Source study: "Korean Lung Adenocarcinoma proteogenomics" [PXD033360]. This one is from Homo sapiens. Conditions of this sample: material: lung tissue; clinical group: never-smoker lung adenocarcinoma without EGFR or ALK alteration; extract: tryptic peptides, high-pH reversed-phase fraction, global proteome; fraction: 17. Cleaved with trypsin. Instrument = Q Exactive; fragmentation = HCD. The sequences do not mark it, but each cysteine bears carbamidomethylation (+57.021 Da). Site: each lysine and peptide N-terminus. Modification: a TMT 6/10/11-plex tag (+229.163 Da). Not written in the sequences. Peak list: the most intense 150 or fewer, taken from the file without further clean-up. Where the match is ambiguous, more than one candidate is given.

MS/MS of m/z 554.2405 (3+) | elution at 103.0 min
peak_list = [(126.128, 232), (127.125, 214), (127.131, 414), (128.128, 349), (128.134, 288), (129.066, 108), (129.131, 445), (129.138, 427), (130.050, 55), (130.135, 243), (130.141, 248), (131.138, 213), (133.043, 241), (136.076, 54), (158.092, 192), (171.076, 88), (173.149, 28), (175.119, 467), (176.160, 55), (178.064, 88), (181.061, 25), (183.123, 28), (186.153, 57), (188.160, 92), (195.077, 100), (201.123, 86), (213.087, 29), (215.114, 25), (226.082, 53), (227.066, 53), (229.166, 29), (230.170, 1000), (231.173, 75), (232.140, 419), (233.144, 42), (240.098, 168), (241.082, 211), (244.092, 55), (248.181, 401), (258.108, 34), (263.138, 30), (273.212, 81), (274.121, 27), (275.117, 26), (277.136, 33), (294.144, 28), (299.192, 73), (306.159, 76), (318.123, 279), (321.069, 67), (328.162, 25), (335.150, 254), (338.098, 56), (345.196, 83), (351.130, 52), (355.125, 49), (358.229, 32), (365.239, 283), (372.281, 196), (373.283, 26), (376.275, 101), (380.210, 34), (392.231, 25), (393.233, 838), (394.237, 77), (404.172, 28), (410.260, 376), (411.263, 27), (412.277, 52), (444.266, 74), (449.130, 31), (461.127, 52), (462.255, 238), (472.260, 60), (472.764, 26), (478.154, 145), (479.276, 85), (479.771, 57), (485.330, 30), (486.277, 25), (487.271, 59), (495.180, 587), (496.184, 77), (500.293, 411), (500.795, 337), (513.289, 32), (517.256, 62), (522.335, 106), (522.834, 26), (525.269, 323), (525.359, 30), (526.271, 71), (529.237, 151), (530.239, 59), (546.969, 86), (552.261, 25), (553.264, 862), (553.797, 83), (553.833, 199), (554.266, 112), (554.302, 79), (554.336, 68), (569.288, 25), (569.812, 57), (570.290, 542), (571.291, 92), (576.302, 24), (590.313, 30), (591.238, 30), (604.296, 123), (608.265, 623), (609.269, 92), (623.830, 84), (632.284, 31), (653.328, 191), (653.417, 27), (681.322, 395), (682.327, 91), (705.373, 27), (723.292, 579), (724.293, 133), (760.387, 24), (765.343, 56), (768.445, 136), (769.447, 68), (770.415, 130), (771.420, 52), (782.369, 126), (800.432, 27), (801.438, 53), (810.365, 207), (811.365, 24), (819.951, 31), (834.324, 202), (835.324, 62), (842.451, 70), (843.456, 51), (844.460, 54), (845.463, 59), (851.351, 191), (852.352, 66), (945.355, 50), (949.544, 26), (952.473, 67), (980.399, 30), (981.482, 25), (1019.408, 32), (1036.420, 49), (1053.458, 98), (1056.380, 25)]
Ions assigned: [(175.119, "y1"), (335.150, "y2"), (495.180, "y3"), (608.265, "y4"), (723.292, "y5"), (851.351, "y6"), (980.399, "y7"), (393.233, "b1"), (681.322, "b3"), (810.365, "b4"), (1053.458, "b6"), (158.092, "y1-NH3"), (318.123, "y2-NH3"), (478.154, "y3-NH3"), (591.238, "y4-NH3"), (834.324, "y6-NH3"), (1036.420, "b6-NH3"), (365.239, "a1"), (525.269, "a2"), (653.328, "a3"), (782.369, "a4"), (240.098, "int QE-H2O"), (244.092, "int QD"), (258.108, "int QE"), (274.121, "int LC"), (321.069, "int CC"), (133.043, "C(cam) immonium"), (136.076, "Y immonium"), (230.170, "whole tag"), (126.128, "reporter"), (127.125, "reporter"), (127.131, "reporter"), (128.128, "reporter"), (128.134, "reporter"), (129.131, "reporter"), (129.138, "reporter"), (130.135, "reporter"), (130.141, "reporter"), (131.138, "reporter"), (231.173, "whole tag M+1"), (394.237, "b1 M+1"), (496.184, "y3 M+1"), (526.271, "a2 M+1"), (609.269, "y4 M+1"), (682.327, "b3 M+1"), (724.293, "y5 M+1"), (811.365, "b4 M+1"), (835.324, "y6-NH3 M+1"), (852.352, "y6 M+1")]
Proposed peptide: YCQEQDLCCR, probability 0.99
Modified residues: only the fixed ones; Elemental formula: C63[13C]4H106N19[15N]O23S3; Mass error: -0.6 ppm; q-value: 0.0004; Source protein: Tubulointerstitial nephritis antigen-like (TINAGL1, Q9GZM7); Taxon: Homo sapiens; Precursor neutral mass: 1659.700 Da